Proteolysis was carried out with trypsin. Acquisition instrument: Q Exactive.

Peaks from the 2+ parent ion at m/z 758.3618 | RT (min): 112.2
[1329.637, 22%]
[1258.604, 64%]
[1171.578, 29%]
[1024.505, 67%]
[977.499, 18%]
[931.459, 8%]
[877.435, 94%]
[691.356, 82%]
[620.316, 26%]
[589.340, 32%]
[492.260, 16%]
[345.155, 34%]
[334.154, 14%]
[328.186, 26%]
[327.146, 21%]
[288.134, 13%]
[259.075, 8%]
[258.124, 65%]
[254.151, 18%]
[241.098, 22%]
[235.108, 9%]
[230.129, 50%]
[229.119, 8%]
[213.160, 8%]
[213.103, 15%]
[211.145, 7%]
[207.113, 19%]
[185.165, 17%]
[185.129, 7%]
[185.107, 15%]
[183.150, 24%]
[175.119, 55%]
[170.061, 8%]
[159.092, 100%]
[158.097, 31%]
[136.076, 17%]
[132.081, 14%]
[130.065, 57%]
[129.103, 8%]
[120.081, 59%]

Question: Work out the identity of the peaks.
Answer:
y1+	175.119
y4+	492.260
y5+	620.316
y6+	691.356
y7+	877.435
y8+	1024.505
y9+	1171.578
y10+	1258.604
y11+	1329.637
b2+	258.124
b3+	345.155
b3-H2O+	327.146
a2+	230.129
internal-SF-CO	207.113
internal-SF	235.108
internal-FW	334.154
F immonium	120.081
W immonium	159.092

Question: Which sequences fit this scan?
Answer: WASFFWAQSMVR, probability 99%

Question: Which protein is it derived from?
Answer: PKHD-type hydroxylase Pden_4677 (Pden_4677, A1BB44), residues 170 to 181.